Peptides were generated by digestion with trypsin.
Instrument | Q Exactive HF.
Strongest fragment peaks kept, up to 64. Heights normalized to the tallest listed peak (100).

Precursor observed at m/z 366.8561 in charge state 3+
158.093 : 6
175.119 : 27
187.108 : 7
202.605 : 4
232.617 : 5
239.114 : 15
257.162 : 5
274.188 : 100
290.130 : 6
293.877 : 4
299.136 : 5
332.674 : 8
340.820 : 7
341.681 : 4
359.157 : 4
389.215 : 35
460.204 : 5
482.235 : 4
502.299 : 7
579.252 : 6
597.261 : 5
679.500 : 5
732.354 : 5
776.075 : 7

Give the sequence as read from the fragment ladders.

The precursor at m/z 366.8561, charge 3+, has a neutral mass of 1097.546 Da.

The y ladder begins at 19.018 (water plus a proton) and is read from the C-terminus:
y1 175.119: +156.101 = R
y2 274.188: +99.069 = V
y3 389.215: +115.027 = D
y4 502.299: +113.084 = L/I
y6 732.354: +230.055 = a gap consistent with D + D
Last y -> MH+ (whole peptide): 366.20 = a gap, left open

b-ion series, N-terminus onward, starting at 1.007 (a proton):
b2 239.114: +238.107 = possibly H + T (order not shown)
b4 482.235: +243.121 = possibly D + K, or R + S (order not shown)
b5 597.261: +115.026 = D

Given the precursor mass, the b ion at 239.114 and the y ion at 732.354 break bonds that are 128.09 apart: K
Given the precursor mass, the b ion at 482.235 and the y ion at 732.354 break bonds that are 115.03 apart: D

The steps fix {238.107}KDDLDVR, where a mass stands for residues that they leave open. Any L could be I.

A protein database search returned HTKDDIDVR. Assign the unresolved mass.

The gap of 238.107 is HT, calculated 238.107.
The whole peptide comes to 1097.547 Da, against 1097.546 measured.

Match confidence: 99%
Interpreted peaks: 175.119 y1 | 274.188 y2 | 389.215 y3 | 502.299 y4 | 732.354 y6 | 239.114 b2 | 482.235 b4 | 597.261 b5 | 299.136 b5^2 | 158.093 y1-17 | 257.162 y2-17 | 232.617 b4-18^2 | 579.252 b5-18 | 290.130 b5-18^2 | 359.157 int(KDD) | 460.204 int(TKDD)